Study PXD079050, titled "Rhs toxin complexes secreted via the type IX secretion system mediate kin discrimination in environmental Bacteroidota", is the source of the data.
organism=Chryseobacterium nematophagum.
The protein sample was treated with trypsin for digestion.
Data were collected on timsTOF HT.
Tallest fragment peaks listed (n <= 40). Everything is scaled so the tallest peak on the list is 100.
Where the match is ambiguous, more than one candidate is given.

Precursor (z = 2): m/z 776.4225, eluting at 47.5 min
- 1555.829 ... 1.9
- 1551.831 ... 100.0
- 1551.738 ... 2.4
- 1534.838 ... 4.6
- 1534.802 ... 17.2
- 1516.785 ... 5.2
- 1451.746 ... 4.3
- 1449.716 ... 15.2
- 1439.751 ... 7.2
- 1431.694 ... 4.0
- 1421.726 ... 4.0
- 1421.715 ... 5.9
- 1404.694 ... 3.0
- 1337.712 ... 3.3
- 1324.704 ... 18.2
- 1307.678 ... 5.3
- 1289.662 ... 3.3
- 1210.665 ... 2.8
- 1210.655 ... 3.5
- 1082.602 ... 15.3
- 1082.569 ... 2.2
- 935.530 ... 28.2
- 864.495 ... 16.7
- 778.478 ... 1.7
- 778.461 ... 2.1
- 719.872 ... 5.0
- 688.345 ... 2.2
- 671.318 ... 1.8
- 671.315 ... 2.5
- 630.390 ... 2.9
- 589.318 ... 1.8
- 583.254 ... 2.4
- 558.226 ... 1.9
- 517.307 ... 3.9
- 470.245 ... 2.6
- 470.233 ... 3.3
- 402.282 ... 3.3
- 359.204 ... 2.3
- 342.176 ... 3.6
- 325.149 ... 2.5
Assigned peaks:
- 1551.831: parent
- 935.530: y_8
- 1324.704: y_11
- 864.495: y_7
- 1082.602: y_9
- 1421.715: y_12-NH3
- 1307.678: y_11-NH3
- 719.872: y_12 2+
- 517.307: y_4
- 342.176: b_3
- 1210.655: y_10
- 402.282: y_3
- 470.233: b_4
- 630.390: y_5
- 325.149: b_3-NH3
- 671.315: b_6-NH3
- 688.345: b_6
Best match: LNNQFASFIDKVR
Certainty: confident, 99%
Other contenders: n/a
Modified residues: none
Elemental formula: C70H110N20O20
Calculated monoisotopic mass: 1550.8205 Da
Explained intensity: 70%
Bond coverage: 9 of 12
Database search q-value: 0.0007
Protein match: Keratin, type II cytoskeletal 1 (KRT1, P04264)
Position in protein: 187-199
Species: Homo sapiens
Measured neutral mass: 1550.830 Da